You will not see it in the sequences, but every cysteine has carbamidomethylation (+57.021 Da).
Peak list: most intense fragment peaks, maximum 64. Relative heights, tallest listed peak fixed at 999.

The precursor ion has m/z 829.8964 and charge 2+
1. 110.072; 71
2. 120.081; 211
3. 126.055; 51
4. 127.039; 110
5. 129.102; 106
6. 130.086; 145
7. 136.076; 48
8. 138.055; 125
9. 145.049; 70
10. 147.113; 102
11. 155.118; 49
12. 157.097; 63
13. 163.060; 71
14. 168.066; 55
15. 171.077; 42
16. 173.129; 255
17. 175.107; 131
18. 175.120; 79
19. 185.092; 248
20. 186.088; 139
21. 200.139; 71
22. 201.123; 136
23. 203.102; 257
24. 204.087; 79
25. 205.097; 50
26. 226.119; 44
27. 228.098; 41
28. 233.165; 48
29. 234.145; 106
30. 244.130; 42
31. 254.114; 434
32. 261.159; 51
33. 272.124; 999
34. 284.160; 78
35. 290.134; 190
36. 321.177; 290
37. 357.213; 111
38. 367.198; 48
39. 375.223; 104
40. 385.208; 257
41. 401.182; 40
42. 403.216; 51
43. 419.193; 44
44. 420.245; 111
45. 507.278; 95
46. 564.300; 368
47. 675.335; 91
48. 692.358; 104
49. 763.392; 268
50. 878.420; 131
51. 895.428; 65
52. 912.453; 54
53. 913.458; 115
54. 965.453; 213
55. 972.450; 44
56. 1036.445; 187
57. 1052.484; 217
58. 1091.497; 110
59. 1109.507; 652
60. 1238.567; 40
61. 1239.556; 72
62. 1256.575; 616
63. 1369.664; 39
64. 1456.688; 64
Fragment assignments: {"147.113": "y1", "234.145": "y2", "321.177": "y3", "420.245": "y4", "507.278": "y5", "564.300": "y6", "692.358": "y7", "763.392": "y8", "878.420": "y9", "965.453": "y10", "1052.484": "y11", "1109.507": "y12", "1256.575": "y13", "1369.664": "y14", "1456.688": "y15", "203.102": "b2", "290.134": "b3", "403.216": "b4", "1239.556": "b13", "129.102": "y1-H2O", "130.086": "y1-NH3", "675.335": "y7-NH3", "1091.497": "y12-H2O", "1238.567": "y13-H2O", "185.092": "b2-H2O", "272.124": "b3-H2O", "385.208": "b4-H2O", "175.107": "a2", "375.223": "a4", "173.129": "int(SI-CO)", "186.088": "int(QG)", "201.123": "int(SI)", "205.097": "int(FG)", "226.119": "int(GSV-H2O)", "233.165": "int(IF-CO)", "244.130": "int(GSV)", "261.159": "int(IF)", "120.081": "imm. F"}
Putative peptide: TTSIFGSSDAQGSVSSK (confidence 99%)
Formula: C68H111N19O29; Monoisotopic mass: 1657.7795 Da; Precursor error: -0.8 ppm; Matched intensity: 76%; Stretches of unproven order: none

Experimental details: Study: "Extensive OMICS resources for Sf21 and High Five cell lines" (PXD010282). Species in the dataset: Spodoptera frugiperda and Trichoplusia ni. Sample details: strain: Sf21; material: cells; extract: tryptic peptides, high pH reversed-phase prefractionated; method: MaxQuant Andromeda peak list, HCD FTMS. Protease: trypsin. Charge deconvolution was applied to those fragments whose charge was readable.